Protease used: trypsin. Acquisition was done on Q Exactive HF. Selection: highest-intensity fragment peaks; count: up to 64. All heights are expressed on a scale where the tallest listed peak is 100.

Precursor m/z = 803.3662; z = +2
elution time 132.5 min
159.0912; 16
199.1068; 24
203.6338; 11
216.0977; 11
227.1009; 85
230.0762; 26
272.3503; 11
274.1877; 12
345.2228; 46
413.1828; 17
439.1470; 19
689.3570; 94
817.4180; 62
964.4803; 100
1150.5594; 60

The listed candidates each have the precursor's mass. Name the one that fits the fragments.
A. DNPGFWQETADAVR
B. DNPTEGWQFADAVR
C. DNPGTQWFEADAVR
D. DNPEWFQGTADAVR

Which one? D, DNPEWFQGTADAVR. Matches among the b and y ions: 3 for A, 3 for B, 3 for C and 7 for D.

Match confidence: 99%
Annotated peaks: 274.1877 is y2, 345.2228 is y3, 689.3570 is y7, 817.4180 is y8, 964.4803 is y9, 1150.5594 is y10, 230.0762 is b2, 439.1470 is b4-NH3, 199.1068 is int(PE-CO), 227.1009 is int(PE), 413.1828 is int(PEW), 159.0912 is imm W